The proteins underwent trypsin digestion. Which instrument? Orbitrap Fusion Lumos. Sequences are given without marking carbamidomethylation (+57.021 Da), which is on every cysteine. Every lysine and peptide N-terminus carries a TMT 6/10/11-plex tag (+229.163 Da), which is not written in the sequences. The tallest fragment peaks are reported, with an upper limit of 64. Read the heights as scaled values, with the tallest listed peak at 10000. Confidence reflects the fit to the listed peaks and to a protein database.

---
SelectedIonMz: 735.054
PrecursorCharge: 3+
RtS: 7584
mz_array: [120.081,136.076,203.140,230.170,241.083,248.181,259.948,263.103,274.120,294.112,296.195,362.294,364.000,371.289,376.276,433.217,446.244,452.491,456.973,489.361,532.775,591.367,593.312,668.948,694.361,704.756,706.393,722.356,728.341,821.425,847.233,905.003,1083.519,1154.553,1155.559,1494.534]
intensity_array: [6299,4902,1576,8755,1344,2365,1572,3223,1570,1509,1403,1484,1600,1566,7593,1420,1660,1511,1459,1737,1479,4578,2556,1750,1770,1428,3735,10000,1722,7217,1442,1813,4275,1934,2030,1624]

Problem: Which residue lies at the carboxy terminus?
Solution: Lysine, written K.

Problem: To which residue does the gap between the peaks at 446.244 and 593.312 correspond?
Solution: Measured gap 147.068 versus residue mass 147.068: a match to phenylalanine (F).

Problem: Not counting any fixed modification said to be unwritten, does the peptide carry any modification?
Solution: No, nothing to report.

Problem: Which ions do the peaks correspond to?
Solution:
- 376.276: y1
- 591.367: y3
- 706.393: y4
- 446.244: b2
- 593.312: b3
- 722.356: b4
- 821.425: b5
- 1083.519: b7
- 1154.553: b8
- 694.361: a4
- 263.103: DF internal
- 120.081: F immonium
- 230.170: intact tag
- 1155.559: b8 13C

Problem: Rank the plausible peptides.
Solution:
1) TDFEVFDALMVDSQK: near certain

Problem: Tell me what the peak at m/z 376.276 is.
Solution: m/z 376.276 is due to y1, that is, the last residue (K), charge 1+.

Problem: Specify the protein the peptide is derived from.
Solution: 5'-AMP-activated protein kinase subunit beta-1 (Prkab1, Q9R078), residues 158 to 172.

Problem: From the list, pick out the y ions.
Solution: y1, y3 and y4.

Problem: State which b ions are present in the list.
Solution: b2, b3, b4, b5, b7 and b8.